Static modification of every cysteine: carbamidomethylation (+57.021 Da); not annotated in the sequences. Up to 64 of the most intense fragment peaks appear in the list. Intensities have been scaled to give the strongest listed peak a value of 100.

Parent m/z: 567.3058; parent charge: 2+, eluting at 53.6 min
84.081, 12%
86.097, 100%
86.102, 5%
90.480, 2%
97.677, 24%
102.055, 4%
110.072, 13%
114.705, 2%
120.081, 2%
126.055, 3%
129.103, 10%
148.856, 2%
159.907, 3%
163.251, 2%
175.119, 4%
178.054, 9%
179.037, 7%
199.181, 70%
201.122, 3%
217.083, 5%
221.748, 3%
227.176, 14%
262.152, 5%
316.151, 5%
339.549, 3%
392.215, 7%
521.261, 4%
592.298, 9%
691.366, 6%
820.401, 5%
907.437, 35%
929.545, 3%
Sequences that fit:
  LISEVAESSAK [secure]
Mods: none | Theoretical neutral mass: 1132.5976 Da | Error: -0.5 ppm | Backbone bonds with an ion: 6 of 10 | Organism: Leishmania tarentolae | Measured neutral mass: 1132.597 Da
Ion assignments:
imm(K-NH3) 84.081
imm(L/I) 86.097
imm(E) 102.055
y1-H2O 129.103
a2 199.181
y2-NH3 201.122
int. SE 217.083
b2 227.176
int. SEV 316.151
y4 392.215
y5 521.261
y6 592.298
y7 691.366
y8 820.401
y9 907.437

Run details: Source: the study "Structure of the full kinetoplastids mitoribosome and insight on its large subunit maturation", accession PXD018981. Species listed for the study: Leishmania tarentolae and Trypanosoma cruzi cruzi. Digested with trypsin. Spectra were recorded on Q Exactive using HCD fragmentation.